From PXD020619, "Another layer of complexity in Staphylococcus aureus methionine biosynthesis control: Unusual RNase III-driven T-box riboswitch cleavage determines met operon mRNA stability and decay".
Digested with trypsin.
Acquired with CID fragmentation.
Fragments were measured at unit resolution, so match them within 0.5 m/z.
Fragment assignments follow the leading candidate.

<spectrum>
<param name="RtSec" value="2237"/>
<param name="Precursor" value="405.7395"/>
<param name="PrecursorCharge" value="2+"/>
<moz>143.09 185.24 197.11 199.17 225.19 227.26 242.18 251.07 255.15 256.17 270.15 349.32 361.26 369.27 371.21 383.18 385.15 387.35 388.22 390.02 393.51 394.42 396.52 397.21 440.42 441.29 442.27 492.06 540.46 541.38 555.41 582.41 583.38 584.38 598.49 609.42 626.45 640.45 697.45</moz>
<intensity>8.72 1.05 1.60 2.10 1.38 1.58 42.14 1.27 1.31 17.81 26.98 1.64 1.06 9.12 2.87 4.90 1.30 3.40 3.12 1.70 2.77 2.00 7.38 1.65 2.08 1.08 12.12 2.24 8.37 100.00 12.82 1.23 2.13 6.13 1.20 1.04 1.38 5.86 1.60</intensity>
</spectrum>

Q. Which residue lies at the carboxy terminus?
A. Arginine (R).

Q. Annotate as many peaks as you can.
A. 369.27 = y3 | 440.42 = y4 | 371.21 = b4 | 442.27 = b5 | 256.17 = y2 or b3 | 555.41 = y5 or b6

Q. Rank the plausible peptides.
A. IAADALAR(+10.01) 99%

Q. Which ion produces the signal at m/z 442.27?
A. m/z 442.27, ion b5, the first 5 residues (IAADA), charge 1+.

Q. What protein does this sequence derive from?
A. Uncharacterized protein (GO793_06360, A0A6B0BGH2), residues 135 to 142.

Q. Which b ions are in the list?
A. b4 and b5.